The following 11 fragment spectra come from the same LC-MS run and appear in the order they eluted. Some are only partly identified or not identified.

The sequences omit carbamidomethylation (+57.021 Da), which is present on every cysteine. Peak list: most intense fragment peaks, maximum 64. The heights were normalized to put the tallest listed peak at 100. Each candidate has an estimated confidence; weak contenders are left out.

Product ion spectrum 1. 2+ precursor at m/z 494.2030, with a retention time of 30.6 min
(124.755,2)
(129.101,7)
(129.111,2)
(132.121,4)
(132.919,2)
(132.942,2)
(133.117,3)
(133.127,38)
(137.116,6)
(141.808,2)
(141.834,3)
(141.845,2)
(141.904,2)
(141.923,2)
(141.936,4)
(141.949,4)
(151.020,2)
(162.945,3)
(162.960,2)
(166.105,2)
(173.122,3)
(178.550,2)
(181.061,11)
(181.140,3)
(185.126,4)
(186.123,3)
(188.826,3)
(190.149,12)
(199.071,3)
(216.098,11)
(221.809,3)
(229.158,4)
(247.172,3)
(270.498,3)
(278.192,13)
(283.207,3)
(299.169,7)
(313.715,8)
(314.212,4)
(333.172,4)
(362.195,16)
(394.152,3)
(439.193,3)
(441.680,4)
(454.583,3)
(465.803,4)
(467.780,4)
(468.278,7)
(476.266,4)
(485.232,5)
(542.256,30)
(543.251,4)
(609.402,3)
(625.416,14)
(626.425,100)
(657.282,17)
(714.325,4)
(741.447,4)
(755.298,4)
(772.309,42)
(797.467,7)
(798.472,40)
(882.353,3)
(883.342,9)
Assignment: SQDDGGENR[Label:13C(6)15N(4)]
Confidence: very high
Calculated monoisotopic mass: 986.3929 Da; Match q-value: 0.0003
Fragment assignments: y1 = 185.126, y2 = 299.169, y4 = 485.232, y5 = 542.256, y6 = 657.282, y7 = 772.309, b2 = 216.098, y8-18 = 882.353, y8-17 = 883.342, y8-18^2 = 441.680, b2-17 = 199.071

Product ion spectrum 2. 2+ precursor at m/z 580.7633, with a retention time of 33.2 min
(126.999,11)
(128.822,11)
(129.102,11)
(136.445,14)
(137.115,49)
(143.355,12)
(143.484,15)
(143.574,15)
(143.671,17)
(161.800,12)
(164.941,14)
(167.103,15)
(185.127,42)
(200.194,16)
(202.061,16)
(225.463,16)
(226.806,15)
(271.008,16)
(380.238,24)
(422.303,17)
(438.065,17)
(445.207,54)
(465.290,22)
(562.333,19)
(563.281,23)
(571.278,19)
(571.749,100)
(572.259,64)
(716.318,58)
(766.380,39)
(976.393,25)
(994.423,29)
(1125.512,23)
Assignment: R[Label:13C(6)15N(4)]YDSNSGGER[Label:13C(6)15N(4)]
Confidence: low
Fragment assignments: y1 = 185.127, y7 = 716.318, b3 = 445.207, b9 = 976.393, precursor-18^2 = 571.749

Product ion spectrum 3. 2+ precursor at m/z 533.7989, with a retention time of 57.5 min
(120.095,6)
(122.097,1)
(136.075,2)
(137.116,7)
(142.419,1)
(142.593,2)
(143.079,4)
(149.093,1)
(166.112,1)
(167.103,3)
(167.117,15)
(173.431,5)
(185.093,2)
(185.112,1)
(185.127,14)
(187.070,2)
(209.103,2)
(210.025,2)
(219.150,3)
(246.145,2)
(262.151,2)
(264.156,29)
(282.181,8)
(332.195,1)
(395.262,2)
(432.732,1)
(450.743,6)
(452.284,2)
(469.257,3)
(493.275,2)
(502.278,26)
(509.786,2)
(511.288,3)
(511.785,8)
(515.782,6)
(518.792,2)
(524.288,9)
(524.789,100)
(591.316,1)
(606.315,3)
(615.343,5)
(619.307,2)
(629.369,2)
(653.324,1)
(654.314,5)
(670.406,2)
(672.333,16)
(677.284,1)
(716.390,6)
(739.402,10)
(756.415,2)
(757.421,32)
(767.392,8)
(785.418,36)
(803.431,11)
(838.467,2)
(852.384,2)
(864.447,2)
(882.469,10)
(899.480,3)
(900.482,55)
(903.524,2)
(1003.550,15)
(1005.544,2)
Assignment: R[Label:13C(6)15N(4)]PSTYGIPR[Label:13C(6)15N(4)]
Confidence: very high
Calculated monoisotopic mass: 1065.5834 Da; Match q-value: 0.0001
Fragment assignments: y1 = 185.127, y2 = 282.181, y3 = 395.262, y4 = 452.284, y5 = 615.343, y6 = 716.390, y7 = 803.431, y8 = 900.482, y8^2 = 450.743, b6 = 672.333, b7 = 785.418, b8 = 882.469, y1-18 = 167.117, b6-18 = 654.314, b8-18 = 864.447, b8-18^2 = 432.732, a7 = 757.421, precursor-18^2 = 524.789, int. PS = 185.093, int. PSTYGI = 619.307, imm. Y = 136.075

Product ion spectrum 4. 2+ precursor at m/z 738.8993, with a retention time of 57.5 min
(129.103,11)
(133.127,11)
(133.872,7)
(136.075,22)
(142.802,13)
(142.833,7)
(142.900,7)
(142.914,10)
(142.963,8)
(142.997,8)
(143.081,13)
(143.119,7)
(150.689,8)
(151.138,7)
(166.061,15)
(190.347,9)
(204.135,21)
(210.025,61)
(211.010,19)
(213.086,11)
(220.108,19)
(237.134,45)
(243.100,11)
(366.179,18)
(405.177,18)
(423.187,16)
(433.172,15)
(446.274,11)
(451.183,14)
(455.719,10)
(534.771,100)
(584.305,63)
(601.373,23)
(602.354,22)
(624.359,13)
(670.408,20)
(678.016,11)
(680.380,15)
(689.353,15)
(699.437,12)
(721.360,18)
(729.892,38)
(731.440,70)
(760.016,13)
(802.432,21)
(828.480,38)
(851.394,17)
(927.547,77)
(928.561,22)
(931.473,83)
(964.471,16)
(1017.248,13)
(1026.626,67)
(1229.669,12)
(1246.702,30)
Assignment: ETGYVVER[Label:13C(6)]PSTTK[Label:2H(4)]
Confidence: very high
Calculated monoisotopic mass: 1475.7865 Da; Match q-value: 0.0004
Fragment assignments: y1 = 151.138, y6 = 699.437, y7 = 828.480, y8 = 927.547, y9 = 1026.626, y11 = 1246.702, b4 = 451.183, y1-18 = 133.127, y11-17 = 1229.669, b2-18 = 213.086, b4-18 = 433.172, a4 = 423.187, precursor-18^2 = 729.892, imm. Y = 136.075

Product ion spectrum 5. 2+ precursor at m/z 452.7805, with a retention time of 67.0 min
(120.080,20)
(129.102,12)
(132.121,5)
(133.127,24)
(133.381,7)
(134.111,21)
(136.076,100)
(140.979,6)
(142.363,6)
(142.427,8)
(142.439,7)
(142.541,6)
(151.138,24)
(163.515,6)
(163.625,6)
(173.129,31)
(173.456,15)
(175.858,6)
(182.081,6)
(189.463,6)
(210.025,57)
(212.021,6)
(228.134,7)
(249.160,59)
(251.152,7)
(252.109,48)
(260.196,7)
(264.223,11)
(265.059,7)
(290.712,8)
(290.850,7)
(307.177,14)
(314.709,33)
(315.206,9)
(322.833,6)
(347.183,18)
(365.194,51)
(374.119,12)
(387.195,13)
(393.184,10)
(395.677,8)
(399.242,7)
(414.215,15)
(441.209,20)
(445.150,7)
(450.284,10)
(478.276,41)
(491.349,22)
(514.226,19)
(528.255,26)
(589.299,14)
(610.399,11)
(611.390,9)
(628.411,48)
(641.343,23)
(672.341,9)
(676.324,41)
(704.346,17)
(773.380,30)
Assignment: YIHNLLK[Label:2H(4)]
Confidence: very high
Calculated monoisotopic mass: 903.5480 Da; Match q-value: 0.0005
Fragment assignments: y1 = 151.138, y2 = 264.223, y4 = 491.349, y5 = 628.411, y5^2 = 314.709, b3 = 414.215, b4 = 528.255, b5 = 641.343, y1-18 = 133.127, y1-17 = 134.111, y5-17 = 611.390, a2 = 249.160, int. IHN = 365.194, int. IHNL = 478.276, imm. Y = 136.076

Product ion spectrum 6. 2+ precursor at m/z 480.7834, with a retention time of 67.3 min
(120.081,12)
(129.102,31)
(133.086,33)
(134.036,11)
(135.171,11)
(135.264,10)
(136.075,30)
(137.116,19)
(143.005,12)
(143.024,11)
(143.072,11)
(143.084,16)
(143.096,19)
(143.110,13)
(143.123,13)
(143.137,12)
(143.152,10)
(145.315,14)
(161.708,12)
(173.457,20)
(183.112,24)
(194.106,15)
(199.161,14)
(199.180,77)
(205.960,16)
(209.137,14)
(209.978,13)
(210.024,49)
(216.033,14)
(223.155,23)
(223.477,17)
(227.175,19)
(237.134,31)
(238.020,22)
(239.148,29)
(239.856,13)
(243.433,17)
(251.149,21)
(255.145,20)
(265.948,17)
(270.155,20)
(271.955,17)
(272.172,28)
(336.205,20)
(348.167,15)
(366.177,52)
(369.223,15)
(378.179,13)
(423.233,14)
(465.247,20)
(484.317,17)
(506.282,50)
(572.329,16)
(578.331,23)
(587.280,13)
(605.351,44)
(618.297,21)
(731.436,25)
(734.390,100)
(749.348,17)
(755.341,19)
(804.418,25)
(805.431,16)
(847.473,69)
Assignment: ILEVHVDK[Label:13C(6)15N(2)]
Confidence: very high
Calculated monoisotopic mass: 959.5531 Da; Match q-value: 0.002
Fragment assignments: y2 = 270.155, y3 = 369.223, y4 = 506.282, y5 = 605.351, y6 = 734.390, y7 = 847.473, b2 = 227.175, y1-18 = 137.116, a2 = 199.180, int. VHV = 336.205, int. EVH-18 = 348.167, int. EVH = 366.177, int. EVHV = 465.247

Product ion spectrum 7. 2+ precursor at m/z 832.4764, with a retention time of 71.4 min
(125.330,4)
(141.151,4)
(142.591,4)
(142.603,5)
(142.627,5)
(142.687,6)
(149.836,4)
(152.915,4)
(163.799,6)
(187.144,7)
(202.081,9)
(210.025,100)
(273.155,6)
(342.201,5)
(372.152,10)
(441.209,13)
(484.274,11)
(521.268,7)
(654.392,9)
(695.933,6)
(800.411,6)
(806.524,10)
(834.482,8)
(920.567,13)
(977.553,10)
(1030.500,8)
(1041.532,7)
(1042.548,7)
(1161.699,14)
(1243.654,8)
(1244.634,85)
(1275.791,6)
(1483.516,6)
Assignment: NSSTIIQNPVETPK[Label:2H(4)]K[Label:2H(4)]
Confidence: high
Calculated monoisotopic mass: 1662.9392 Da; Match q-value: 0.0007
Fragment assignments: y7 = 806.524, y8 = 920.567, y10 = 1161.699, b2 = 202.081, b4-18 = 372.152

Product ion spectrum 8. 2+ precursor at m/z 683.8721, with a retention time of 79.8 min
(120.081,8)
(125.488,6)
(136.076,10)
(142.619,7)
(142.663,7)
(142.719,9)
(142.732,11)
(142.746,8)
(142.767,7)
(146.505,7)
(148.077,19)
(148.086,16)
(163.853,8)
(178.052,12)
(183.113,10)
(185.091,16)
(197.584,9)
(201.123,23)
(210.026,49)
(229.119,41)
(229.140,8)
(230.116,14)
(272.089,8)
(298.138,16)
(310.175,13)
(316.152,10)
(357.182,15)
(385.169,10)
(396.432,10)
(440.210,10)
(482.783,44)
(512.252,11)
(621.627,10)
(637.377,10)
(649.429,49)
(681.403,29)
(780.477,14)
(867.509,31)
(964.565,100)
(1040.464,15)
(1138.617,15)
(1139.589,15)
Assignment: LDSSPSVSSTLAAK[Label:2H(4)]
Confidence: high
Calculated monoisotopic mass: 1365.7289 Da; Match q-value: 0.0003
Fragment assignments: y7 = 681.403, y8 = 780.477, y9 = 867.509, y10 = 964.565, y10^2 = 482.783, y12 = 1138.617, b2 = 229.119, b3 = 316.152, b3-18 = 298.138, b4-18 = 385.169, a2 = 201.123, int. SP = 185.091

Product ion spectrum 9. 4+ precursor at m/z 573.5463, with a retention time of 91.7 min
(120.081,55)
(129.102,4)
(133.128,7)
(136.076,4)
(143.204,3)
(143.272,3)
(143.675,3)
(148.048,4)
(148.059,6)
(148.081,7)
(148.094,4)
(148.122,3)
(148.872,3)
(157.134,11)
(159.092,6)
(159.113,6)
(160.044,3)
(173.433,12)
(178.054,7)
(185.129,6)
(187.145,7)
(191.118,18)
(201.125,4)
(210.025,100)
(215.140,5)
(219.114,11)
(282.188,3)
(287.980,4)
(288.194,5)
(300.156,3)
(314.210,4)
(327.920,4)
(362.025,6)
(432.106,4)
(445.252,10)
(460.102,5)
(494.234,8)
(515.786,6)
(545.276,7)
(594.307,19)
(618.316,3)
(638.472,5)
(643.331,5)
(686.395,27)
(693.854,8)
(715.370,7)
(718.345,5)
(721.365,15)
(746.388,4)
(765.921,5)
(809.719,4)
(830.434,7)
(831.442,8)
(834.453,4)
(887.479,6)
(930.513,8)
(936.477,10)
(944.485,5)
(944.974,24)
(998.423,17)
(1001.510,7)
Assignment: FAALDNEEEDK[Label:2H(4)]EEEIIK[Label:2H(4)]EK[Label:2H(4)]
Confidence: low
Fragment assignments: y5 = 638.472, y12^2 = 765.921, y13^2 = 830.434, y15^2 = 944.974, y16^2 = 1001.510, y18^3 = 715.370, b2 = 219.114, y1-18 = 133.128, y15-17^2 = 936.477, a2 = 191.118, int. ALD = 300.156, imm. F = 120.081

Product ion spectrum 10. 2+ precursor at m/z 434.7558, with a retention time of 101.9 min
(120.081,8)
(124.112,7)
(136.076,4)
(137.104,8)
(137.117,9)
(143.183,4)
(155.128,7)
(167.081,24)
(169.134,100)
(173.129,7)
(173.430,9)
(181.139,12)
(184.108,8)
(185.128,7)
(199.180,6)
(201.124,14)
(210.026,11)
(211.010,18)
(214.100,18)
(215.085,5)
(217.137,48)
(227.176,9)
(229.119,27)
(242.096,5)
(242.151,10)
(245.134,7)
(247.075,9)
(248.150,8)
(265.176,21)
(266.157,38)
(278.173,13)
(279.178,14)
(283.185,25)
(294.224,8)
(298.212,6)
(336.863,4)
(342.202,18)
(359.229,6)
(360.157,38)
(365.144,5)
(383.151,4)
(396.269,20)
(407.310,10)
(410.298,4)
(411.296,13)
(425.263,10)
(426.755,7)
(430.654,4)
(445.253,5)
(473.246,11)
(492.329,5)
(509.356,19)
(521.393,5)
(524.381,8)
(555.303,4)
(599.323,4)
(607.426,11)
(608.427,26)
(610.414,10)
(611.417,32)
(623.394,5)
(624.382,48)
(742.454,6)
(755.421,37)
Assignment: LMDLLQK[Label:13C(6)15N(2)]
Confidence: very high
Calculated monoisotopic mass: 867.4979 Da; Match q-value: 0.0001
Fragment assignments: y1 = 155.128, y2 = 283.185, y3 = 396.269, y4 = 509.356, y5 = 624.382, y6 = 755.421, b2 = 245.134, b3 = 360.157, b4 = 473.246, y1-18 = 137.117, y2-18 = 265.176, y2-17 = 266.157, y4-17 = 492.329, a2 = 217.137, int. DLL = 342.202

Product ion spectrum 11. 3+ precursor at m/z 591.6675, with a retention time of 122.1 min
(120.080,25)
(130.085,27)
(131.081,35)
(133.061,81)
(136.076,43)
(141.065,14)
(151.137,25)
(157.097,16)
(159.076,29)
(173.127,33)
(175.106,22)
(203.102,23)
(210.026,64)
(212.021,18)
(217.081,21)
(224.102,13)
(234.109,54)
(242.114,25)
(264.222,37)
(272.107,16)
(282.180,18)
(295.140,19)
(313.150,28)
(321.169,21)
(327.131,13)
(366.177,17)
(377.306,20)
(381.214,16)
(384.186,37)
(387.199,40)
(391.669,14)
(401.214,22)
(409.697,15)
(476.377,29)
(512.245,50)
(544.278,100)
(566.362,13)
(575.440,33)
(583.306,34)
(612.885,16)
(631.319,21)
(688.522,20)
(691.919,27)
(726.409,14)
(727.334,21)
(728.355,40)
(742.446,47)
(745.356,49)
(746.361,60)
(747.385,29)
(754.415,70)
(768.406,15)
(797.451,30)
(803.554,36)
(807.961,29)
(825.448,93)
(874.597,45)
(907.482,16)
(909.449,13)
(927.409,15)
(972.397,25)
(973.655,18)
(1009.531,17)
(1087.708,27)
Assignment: GTMTTGHNVADLVVILK[Label:2H(4)]
Confidence: very high
Calculated monoisotopic mass: 1771.9804 Da; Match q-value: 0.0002
Fragment assignments: y1 = 151.137, y2 = 264.222, y3 = 377.306, y4 = 476.377, y5 = 575.440, y6 = 688.522, y7 = 803.554, y8 = 874.597, y9 = 973.655, y10 = 1087.708, y11^2 = 612.885, y13^2 = 691.919, y14^2 = 742.446, y15^2 = 807.961, b2 = 159.076, b2-18 = 141.065, b3-18 = 272.107, b8-18^2 = 391.669, a2 = 131.081

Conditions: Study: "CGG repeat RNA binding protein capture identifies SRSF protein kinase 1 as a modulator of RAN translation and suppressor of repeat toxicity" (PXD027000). Taxon: Homo sapiens. Recorded for this sample: strain: HEK293T; material: cells; extract: FLAG pull-down of PP7-tagged RNA. Digestion protease: trypsin. Instrument: Orbitrap Fusion (fragmentation by HCD).